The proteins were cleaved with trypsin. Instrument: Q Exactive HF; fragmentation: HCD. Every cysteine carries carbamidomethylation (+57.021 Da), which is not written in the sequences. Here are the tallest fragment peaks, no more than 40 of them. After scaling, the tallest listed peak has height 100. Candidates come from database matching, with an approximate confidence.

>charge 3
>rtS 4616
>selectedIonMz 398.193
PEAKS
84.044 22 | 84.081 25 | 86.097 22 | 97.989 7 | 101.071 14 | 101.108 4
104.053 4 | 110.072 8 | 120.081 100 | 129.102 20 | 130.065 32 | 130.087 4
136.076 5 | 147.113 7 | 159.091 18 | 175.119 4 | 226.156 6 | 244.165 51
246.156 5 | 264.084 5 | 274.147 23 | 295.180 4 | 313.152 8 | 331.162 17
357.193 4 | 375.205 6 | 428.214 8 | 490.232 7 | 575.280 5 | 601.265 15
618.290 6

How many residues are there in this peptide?
Its length is 10 residues.

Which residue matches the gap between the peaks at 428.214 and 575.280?
Here the gap is 147.066, a match for phenylalanine (F) with its residue mass of 147.068.

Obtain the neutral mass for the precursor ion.
Mass (neutral) 1191.557 Da, computed as (m/z − 1.00728) × 3.

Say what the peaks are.
84.04 = Q-17 immonium, 84.08 = K-17 immonium, 101.07 = Q immonium, 101.11 = K immonium, 104.05 = M immonium, 120.08 = F immonium, 129.10 = y1-18, 130.09 = y1-17, 147.11 = y1, 226.16 = y2-18, 244.17 = y2, 313.15 = b3-18, 331.16 = b3, 357.19 = y3-18, 375.21 = y3, 428.21 = b4, 490.23 = y4, 575.28 = b5, 601.27 = y5-17, 618.29 = y5

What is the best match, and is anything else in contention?
1. SKDPFQDMPK: 0.99

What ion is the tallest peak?
Peak at m/z 120.081, assigned F immonium: the immonium ion of phenylalanine.